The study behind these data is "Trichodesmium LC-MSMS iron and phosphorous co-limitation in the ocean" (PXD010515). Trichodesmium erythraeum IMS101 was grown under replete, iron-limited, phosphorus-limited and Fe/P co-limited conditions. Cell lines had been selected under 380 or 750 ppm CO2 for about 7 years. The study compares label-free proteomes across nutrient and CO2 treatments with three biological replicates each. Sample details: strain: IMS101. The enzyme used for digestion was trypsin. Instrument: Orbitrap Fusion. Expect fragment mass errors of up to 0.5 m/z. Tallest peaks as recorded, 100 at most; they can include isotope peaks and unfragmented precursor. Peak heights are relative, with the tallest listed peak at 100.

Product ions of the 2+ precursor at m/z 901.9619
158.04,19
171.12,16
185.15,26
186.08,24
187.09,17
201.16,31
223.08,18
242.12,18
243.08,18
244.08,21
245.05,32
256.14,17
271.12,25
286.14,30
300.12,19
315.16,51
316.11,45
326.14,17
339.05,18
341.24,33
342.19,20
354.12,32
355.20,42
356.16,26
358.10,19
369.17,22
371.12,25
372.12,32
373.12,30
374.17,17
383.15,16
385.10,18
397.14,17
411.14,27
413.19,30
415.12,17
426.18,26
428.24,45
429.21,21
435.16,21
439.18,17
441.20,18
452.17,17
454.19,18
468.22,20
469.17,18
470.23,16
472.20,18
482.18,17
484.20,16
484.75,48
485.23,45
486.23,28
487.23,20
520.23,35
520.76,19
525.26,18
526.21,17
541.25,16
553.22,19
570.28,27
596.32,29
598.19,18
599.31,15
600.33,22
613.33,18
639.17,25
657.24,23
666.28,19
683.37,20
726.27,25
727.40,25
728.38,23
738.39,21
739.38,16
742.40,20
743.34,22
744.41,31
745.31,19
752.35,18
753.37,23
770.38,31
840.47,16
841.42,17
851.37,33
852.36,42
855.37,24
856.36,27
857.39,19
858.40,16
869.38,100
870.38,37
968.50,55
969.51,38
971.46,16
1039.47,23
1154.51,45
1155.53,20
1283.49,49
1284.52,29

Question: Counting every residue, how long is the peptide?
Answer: The peptide is 18 residues long.

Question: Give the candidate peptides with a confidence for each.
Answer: IPTADNASVVADEILAGF
Confidence: 99%

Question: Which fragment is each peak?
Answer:
* 223.08 = y(2)
* 355.20 = a(4)
* 383.15 = b(4)
* 520.23 = y(5)
* 666.28 = b(7)-NH3
* 683.37 = b(7)
* 742.40 = a(8)
* 752.35 = b(8)-H2O
* 753.37 = b(8)-NH3
* 770.38 = b(8)
* 851.37 = b(9)-H2O
* 852.36 = b(9)-NH3
* 869.38 = b(9)
* 870.38 = b(9) M+1
* 968.50 = b(10)
* 969.51 = b(10) M+1
* 1039.47 = b(11)
* 1154.51 = b(12)
* 1155.53 = b(12) M+1
* 1283.49 = b(13)
* 1284.52 = b(13) M+1